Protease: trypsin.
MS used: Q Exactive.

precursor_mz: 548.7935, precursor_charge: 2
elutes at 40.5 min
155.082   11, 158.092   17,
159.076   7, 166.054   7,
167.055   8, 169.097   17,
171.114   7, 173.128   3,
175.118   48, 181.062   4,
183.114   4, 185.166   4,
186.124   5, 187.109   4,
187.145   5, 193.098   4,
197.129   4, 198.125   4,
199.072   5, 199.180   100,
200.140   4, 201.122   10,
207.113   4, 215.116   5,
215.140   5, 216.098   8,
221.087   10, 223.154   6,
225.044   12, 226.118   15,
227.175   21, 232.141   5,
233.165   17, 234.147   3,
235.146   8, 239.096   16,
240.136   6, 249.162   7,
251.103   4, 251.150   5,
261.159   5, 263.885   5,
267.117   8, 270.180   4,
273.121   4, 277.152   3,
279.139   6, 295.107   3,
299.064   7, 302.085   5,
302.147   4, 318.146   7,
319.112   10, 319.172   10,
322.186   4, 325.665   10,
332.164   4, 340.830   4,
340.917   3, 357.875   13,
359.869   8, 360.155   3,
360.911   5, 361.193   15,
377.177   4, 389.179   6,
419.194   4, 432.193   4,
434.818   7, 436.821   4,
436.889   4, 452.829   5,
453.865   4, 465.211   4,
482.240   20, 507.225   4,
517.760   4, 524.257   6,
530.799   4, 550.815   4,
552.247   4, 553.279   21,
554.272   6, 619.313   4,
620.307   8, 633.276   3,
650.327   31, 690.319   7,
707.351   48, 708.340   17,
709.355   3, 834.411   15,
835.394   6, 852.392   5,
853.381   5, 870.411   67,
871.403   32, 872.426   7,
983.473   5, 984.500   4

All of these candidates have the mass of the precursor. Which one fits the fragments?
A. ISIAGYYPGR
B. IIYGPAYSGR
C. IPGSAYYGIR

B (IIYGPAYSGR). Matched b and y ions by option: 3 for A, 10 for B and 1 for C.

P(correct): 99%
Peak annotations:
int. GP: 155.08
y1-NH3: 158.09
int. PA: 169.10
y1: 175.12
a2: 199.18
y2-NH3: 215.12
int. GPA: 226.12
b2: 227.18
y2: 232.14
int. IY-CO: 249.16
int. YS: 251.10
int. IY: 277.15
y3-NH3: 302.15
int. YGP: 318.15
y3: 319.17
y6 2+: 325.67
int. YGPA: 389.18
int. PAYS: 419.19
y4-NH3: 465.21
y4: 482.24
y5: 553.28
y6: 650.33
y7-NH3: 690.32
y7: 707.35
y8-H2O: 852.39
y8-NH3: 853.38
y8: 870.41